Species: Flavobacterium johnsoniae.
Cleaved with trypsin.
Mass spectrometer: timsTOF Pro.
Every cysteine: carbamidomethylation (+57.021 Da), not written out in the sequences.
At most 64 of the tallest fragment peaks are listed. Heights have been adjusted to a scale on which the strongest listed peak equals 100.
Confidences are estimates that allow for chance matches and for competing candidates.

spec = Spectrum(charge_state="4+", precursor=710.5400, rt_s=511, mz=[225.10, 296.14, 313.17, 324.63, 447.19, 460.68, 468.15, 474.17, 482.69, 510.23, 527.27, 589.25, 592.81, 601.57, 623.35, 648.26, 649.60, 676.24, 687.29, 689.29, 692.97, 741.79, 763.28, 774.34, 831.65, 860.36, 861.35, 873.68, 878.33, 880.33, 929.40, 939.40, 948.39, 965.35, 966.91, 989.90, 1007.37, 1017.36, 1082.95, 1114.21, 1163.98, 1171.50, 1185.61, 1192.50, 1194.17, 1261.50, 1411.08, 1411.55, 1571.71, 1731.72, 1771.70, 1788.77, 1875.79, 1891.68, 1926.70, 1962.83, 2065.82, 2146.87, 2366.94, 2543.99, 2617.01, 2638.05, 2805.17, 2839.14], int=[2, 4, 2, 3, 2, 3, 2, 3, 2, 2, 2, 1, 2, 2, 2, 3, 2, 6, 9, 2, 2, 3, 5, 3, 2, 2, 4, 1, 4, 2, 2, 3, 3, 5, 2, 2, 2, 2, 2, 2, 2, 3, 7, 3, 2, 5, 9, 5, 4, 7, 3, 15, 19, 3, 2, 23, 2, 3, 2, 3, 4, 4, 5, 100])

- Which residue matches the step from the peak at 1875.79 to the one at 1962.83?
  A difference of 87.04 is observed; it matches serine (S), residue mass 87.03.

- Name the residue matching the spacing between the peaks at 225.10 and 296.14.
  The step is 71.04; alanine (A) has residue mass 71.04 and matches it.

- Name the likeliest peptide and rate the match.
  SHACGYSNSSGCGRPQNASSSCQSHR
Assignment confidence: 0.99

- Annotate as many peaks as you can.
  b2 = 225.10; b3 = 296.14; b9-NH3²⁺ = 474.17; b9²⁺ = 482.69; y9²⁺ = 510.23; y4 = 527.27; a6 = 648.26; b6 = 676.24; y5 = 687.29; b20³⁺ = 689.29; y19³⁺ = 692.97; b7 = 763.28; y6 = 774.34; y7 = 861.35; y17-H2O²⁺ = 929.40; y8 = 948.39; b19²⁺ = 989.90; y21²⁺ = 1163.98; y22²⁺ = 1192.50; y14 = 1571.71; y15 = 1731.72; y16-NH3 = 1771.70; y16 = 1788.77; y17 = 1875.79; y18 = 1962.83; b20 = 2065.82; y20-NH3 = 2146.87; y22-NH3 = 2366.94; y23 = 2543.99; precursor = 2839.14

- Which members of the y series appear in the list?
  y4, y5, y6, y7, y8, y9, y14, y15, y16, y17, y18, y19, y21, y22 and y23.